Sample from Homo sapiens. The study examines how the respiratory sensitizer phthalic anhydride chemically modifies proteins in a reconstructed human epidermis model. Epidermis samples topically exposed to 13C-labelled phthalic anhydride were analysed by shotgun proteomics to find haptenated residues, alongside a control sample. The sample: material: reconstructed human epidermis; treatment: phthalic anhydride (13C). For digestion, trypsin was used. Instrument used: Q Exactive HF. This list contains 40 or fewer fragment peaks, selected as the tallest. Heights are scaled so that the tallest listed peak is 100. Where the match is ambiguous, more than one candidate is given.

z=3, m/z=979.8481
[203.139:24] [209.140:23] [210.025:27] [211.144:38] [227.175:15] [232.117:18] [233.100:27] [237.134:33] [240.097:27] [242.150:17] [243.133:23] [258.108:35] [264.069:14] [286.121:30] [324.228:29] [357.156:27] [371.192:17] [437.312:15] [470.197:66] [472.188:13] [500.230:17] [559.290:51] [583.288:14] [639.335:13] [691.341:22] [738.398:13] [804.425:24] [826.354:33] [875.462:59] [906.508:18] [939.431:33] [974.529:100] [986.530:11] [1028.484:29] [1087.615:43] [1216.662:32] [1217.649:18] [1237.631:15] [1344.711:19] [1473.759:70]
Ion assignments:
y_2	203.14
a_2	209.14
internal PI	211.14
internal II	227.18
b_4 2+	232.12
b_2	237.13
internal EQ-H2O	240.10
internal GAL	242.15
internal LE	243.13
internal EQ	258.11
internal PMG	286.12
internal PII	324.23
internal PMGA	357.16
internal LEQ	371.19
internal PIIL	437.31
y_6	559.29
internal PEEVLA	639.34
b_6	691.34
b_7	804.43
b_8	875.46
b_9	974.53
y_10	1028.48
b_10	1087.62
b_11	1216.66
b_12	1344.71
b_13	1473.76
ID: HVPEEVLAVLEQEPIILPAWDPMGALA [confident]
Mods: none; Error: -4.5 ppm; Share of listed intensity explained: 72%; Protein match: Bleomycin hydrolase (BLMH, Q13867); Position in protein: 428-454; Taxon: Homo sapiens; Observed mass: 2936.522 Da; Specificity: one end was not made by the enzyme; Residues whose order the peaks leave open: H1-V2, P3-E4, E5-V6, P14-L17, P18-D21, P22-A25, L26-A27